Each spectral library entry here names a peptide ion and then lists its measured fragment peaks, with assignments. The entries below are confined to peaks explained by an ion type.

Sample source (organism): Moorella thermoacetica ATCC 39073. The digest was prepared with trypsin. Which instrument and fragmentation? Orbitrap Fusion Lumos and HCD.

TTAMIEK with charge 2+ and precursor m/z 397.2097
129.10 = 29 <y1-H2O>
130.09 = 100 <y1-NH3>
145.10 = 11 <int TA-CO>
147.11 = 35 <y1>
173.09 = 11 <int TA>
175.09 = 18 <int AM-CO>
175.11 = 51 <a2>
185.09 = 25 <b2-H2O>
203.08 = 26 <int AM>
203.10 = 17 <b2>
217.14 = 15 <int MI-CO>
243.13 = 14 <int IE>
245.13 = 10 <int MI>
256.13 = 11 <b3-H2O>
258.14 = 55 <y2-H2O>
276.16 = 56 <y2>
304.13 = 18 <int TAM>
316.17 = 15 <int AMI>
389.24 = 43 <y3>
520.28 = 40 <y4>
591.32 = 70 <y5>
692.37 = 27 <y6>
ID confidence: almost certain

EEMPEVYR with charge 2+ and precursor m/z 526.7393
175.12 = 6 <y1>
199.11 = 4 <int PE-CO>
227.10 = 9 <int PE>
231.10 = 15 <a2>
241.08 = 10 <b2-H2O>
259.09 = 21 <b2>
321.16 = 2 <y2-NH3>
323.17 = 2 <y5-H2O^2+>
326.17 = 4 <int PEV>
332.18 = 39 <y5^2+>
338.18 = 8 <y2>
372.12 = 2 <b3-H2O>
397.70 = 2 <y6^2+>
420.22 = 1 <y3-NH3>
437.25 = 16 <y3>
548.28 = 2 <y4-H2O>
566.29 = 17 <y4>
645.34 = 1 <y5-H2O>
646.32 = 4 <y5-NH3>
663.35 = 100 <y5>
794.39 = 21 <y6>
923.43 = 2 <y7>
ID confidence: almost certain

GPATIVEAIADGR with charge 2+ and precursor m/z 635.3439
127.09 = 22 <a2>
155.08 = 26 <b2>
175.12 = 32 <y1>
226.12 = 26 <b3>
232.14 = 43 <y2>
309.16 = 26 <b4-H2O>
327.17 = 14 <b4>
418.20 = 14 <y4>
422.24 = 16 <b5-H2O>
531.29 = 20 <y5>
602.33 = 38 <y6>
731.37 = 49 <y7>
830.44 = 100 <y8>
943.52 = 42 <y9>
1044.57 = 27 <y10>
1115.61 = 16 <y11>
ID confidence: almost certain

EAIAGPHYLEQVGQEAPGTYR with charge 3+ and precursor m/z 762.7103
110.07 = 13 <imm H>
136.08 = 12 <imm Y>
173.09 = 12 <a2>
175.12 = 39 <y1>
186.09 = 13 <int GQ>
201.09 = 19 <b2>
296.16 = 10 <b3-H2O>
297.15 = 22 <y5^2+>
329.15 = 10 <int QEA>
496.25 = 11 <y4>
576.28 = 14 <y5-NH3>
593.30 = 100 <y5>
594.30 = 13 <y11-H2O^2+>
664.34 = 62 <y6>
768.37 = 15 <int PHYLEQ>
793.38 = 48 <y7>
821.38 = 10 <b8-H2O>
838.41 = 10 <b16-H2O^2+>
921.43 = 24 <y8>
934.48 = 14 <b9-H2O>
952.49 = 15 <b9>
961.43 = 16 <y9-NH3>
978.46 = 84 <y9>
1063.51 = 12 <b10-H2O>
1077.51 = 17 <y10>
1081.53 = 35 <b10>
1191.58 = 13 <b11-H2O>
1209.60 = 36 <b11>
1308.64 = 17 <b12>
ID confidence: almost certain

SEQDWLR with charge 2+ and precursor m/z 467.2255
175.12 = 98 <y1>
189.09 = 57 <a2>
217.08 = 25 <b2>
288.20 = 21 <y2>
350.18 = 21 <y5-H2O^2+>
474.28 = 49 <y3>
589.31 = 48 <y4>
700.34 = 30 <y5-NH3>
717.37 = 100 <y5>
ID confidence: almost certain

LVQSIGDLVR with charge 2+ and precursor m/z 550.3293
143.12 = 32 <int IG-CO>
171.11 = 10 <int IG>
175.12 = 24 <y1>
185.17 = 67 <a2>
213.16 = 20 <b2>
228.13 = 11 <int VQ>
341.22 = 11 <b3>
387.27 = 24 <y3>
410.24 = 8 <b4-H2O>
435.25 = 55 <y8-H2O^2+>
502.30 = 10 <y4>
559.32 = 73 <y5>
672.40 = 30 <y6>
759.44 = 93 <y7>
869.49 = 15 <y8-H2O>
870.47 = 29 <y8-NH3>
887.49 = 100 <y8>
986.56 = 8 <y9>
ID confidence: almost certain